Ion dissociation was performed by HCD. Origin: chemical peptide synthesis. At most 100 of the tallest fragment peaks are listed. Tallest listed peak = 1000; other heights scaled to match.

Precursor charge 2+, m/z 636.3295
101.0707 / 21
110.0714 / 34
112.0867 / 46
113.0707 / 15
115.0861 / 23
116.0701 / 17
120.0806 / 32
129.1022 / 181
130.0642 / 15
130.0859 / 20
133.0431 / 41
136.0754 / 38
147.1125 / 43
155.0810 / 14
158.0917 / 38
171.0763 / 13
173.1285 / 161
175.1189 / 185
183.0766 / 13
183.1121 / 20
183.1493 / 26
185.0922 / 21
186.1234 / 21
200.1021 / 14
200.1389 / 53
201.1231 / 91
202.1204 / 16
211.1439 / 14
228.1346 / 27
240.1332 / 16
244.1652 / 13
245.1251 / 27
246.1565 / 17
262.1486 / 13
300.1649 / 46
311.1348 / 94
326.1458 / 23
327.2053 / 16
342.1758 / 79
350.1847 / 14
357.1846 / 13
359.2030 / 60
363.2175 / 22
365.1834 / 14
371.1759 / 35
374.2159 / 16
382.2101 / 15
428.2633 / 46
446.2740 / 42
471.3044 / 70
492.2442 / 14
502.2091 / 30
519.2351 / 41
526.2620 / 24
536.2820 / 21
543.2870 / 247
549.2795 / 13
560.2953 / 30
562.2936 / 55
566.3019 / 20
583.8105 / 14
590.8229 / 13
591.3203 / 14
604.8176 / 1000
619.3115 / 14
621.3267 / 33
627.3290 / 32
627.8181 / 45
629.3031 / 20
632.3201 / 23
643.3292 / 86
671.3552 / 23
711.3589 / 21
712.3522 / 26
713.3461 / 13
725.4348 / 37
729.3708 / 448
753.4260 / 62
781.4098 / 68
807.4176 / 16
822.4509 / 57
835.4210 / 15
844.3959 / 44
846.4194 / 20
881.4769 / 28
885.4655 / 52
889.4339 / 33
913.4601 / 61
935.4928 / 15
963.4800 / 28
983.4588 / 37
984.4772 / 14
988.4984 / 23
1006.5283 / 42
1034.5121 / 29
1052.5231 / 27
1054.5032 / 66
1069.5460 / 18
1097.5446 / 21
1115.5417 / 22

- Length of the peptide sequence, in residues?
  The peptide is 11 residues long.

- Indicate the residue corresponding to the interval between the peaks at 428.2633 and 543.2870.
  The difference is 115.0237, which corresponds to aspartate (D), residue mass 115.0269.

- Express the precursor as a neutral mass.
  That works out to 1270.644 Da: (m/z − 1.00728) × 2.

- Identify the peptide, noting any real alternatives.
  {"SLARDPLC[+57.0215]PSR": 0.99}

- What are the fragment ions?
  - y6, 729.3708
- b5, 543.2870
- y1, 175.1189
- a2, 173.1285
- b2, 201.1231
- y3-NH3, 342.1758
- y9-NH3, 1054.5032
- b7, 753.4260
- b8, 913.4601
- y3, 359.2030
- a8, 885.4655
- b4, 428.2633
- immonium R-NH3, 112.0867
- precursor-NH3^2, 627.8181
- y7, 844.3959
- y4, 519.2351
- immonium C(cam), 133.0431
- y1-NH3, 158.0917
- y8-NH3, 983.4588
- a7, 725.4348
- PLC[+57.0215] internal, 371.1759
- precursor-H2O^2, 627.3290
- y4-NH3, 502.2091
- y2-NH3, 245.1251
- y6-NH3, 712.3522
- b5-NH3, 526.2620
- y5, 632.3201
- y6-H2O, 711.3589
- b10, 1097.5446
- y9^2, 536.2820
- b2-H2O, 183.1121
- a10, 1069.5460
- y8-NH3^2, 492.2442
- y10-H2O^2, 583.8105
- y6^2, 365.1834
- a3, 244.1652
- b10^2, 549.2795
- y2, 262.1486

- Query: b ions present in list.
  b2, b4, b5, b7, b8 and b10.

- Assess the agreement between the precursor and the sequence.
  The deviation from the calculated m/z of 636.3299 is -0.6 ppm.